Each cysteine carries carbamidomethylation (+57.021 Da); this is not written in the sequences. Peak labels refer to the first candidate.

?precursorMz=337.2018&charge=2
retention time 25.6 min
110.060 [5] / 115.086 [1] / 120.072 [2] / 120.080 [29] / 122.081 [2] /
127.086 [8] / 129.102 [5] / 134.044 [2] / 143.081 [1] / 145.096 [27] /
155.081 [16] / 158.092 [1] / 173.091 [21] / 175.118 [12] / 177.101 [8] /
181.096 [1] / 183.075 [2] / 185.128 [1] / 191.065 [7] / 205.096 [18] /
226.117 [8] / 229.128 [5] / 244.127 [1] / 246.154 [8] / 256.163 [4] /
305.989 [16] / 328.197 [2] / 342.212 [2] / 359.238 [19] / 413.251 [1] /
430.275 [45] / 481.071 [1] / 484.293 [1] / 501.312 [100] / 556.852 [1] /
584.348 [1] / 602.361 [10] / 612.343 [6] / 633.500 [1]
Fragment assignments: 175.118 (y1) | 246.154 (y2) | 359.238 (y3) | 430.275 (y4) | 501.312 (y5) | 602.361 (y6) | 173.091 (b2) | 244.127 (b3) | 158.092 (y1-NH3) | 229.128 (y2-NH3) | 342.212 (y3-NH3) | 413.251 (y4-NH3) | 584.348 (y6-H2O) | 155.081 (b2-H2O) | 226.117 (b3-H2O) | 145.096 (a2) | 328.197 (parent-H2O^2) | 115.086 (internal AA-CO) | 143.081 (internal AA) | 185.128 (internal AL) | 256.163 (internal AAL)
Interpretation: ATAALAR
Confidence in the match: very high
Lower-ranked matches: -
PTMs: none
Chemical formula: C28H52N10O9
Backbone bonds with an ion: 6 of 6
Source protein: Uncharacterized protein C19orf47 (C19orf47, Q8N9M1)
Residues: 182-188
Organism: Homo sapiens
Measured neutral mass: 672.389 Da

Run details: Organism: Homo sapiens. Digestion was done with trypsin. Fragmentation | HCD.